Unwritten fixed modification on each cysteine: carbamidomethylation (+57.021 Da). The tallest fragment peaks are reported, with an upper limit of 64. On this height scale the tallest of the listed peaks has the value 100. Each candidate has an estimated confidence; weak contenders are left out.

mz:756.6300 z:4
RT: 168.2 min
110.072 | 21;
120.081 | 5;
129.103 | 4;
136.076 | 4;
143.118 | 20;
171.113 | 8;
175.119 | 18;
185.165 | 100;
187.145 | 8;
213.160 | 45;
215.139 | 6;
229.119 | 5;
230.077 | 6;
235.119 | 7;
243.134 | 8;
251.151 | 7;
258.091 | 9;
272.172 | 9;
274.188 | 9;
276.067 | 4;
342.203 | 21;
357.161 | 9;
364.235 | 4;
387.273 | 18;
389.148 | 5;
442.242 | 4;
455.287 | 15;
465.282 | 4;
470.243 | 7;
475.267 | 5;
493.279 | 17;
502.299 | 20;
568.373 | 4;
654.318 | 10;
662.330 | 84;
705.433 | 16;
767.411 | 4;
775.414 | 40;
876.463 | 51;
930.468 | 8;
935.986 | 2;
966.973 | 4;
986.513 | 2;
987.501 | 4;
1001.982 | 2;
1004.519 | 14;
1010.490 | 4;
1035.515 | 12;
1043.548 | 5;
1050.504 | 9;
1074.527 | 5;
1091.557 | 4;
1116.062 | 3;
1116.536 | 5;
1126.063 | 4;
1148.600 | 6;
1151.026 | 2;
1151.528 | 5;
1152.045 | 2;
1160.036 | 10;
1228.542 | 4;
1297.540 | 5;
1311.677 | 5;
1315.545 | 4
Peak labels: y1 at 175.119 | y2 at 274.188 | y3 at 387.273 | y4 at 502.299 | y5 at 662.330 | y6 at 775.414 | y7 at 876.463 | y8 at 1004.519 | y9 at 1091.557 | y20^2+ at 1160.036 | b2 at 213.160 | b3 at 342.203 | b4 at 455.287 | b5 at 568.373 | b6 at 705.433 | b17^2+ at 966.973 | b18^2+ at 1010.490 | b19^2+ at 1074.527 | y8-H2O at 986.513 | y8-NH3 at 987.501 | y20-H2O^2+ at 1151.026 | y20-NH3^2+ at 1151.528 | b18-NH3^2+ at 1001.982 | b20-NH3^2+ at 1116.536 | a2 at 185.165 | internal TL-CO at 187.145 | internal TL at 215.139 | internal VE at 229.119 | internal HP at 235.119 | internal EL at 243.134 | internal IH at 251.151 | internal CD at 276.067 | internal LIH at 364.235 | internal LCD at 389.148 | internal ELIH at 493.279 | Imm-H at 110.072
Leading candidate: LVELIHPSQDEDRQSNASQTLCDIVR
How sure: high
Modifications: only the fixed ones
Elemental formula: C125H207N39O46S
Calculated mass: 3022.4778 Da
Organism: Homo sapiens

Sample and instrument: This one is from Homo sapiens. Recorded for this sample: strain: HEK293T; material: cells; method: Q Exactive, data-dependent MS/MS. Proteins were digested with trypsin. Frag. method: HCD.